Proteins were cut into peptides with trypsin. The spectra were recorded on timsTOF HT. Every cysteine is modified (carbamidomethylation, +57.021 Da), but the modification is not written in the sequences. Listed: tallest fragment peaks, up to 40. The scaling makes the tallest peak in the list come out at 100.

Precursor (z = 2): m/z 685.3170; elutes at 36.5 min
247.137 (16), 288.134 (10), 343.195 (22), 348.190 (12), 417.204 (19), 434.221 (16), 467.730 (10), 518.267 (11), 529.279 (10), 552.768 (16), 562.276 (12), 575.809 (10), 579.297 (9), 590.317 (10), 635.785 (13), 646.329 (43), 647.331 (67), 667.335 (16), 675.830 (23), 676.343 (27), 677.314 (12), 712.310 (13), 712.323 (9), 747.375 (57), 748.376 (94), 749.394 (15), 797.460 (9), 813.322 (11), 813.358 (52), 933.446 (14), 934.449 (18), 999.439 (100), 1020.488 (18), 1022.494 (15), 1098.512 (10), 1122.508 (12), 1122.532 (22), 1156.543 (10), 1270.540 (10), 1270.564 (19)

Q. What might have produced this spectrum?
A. VDGVWTYDDATK
Probability correct: 99%

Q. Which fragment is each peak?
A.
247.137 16 n/a
288.134 10 n/a
343.195 22 n/a
348.190 12 n/a
417.204 19 y4-NH3
434.221 16 y4
467.730 10 n/a
518.267 11 n/a
529.279 10 n/a
552.768 16 n/a
562.276 12 n/a
575.809 10 n/a
579.297 9 n/a
590.317 10 n/a
635.785 13 y11++
646.329 43 n/a
647.331 67 n/a
667.335 16 n/a
675.830 23 n/a
676.343 27 n/a
677.314 12 n/a
712.310 13 y6
712.323 9 n/a
747.375 57 n/a
748.376 94 n/a
749.394 15 n/a
797.460 9 n/a
813.322 11 n/a
813.358 52 y7
933.446 14 n/a
934.449 18 n/a
999.439 100 y8
1020.488 18 n/a
1022.494 15 n/a
1098.512 10 y9
1122.508 12 n/a
1122.532 22 n/a
1156.543 10 n/a
1270.540 10 n/a
1270.564 19 y11

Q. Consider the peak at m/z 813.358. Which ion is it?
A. The peak at m/z 813.358 is the ion y7, which here means the last 7 residues (TYDDATK), charge 1+.

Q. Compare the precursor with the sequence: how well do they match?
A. Calc. m/z 685.3172, error -0.2 ppm.

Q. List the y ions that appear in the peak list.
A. y4, y6, y7, y8, y9 and y11.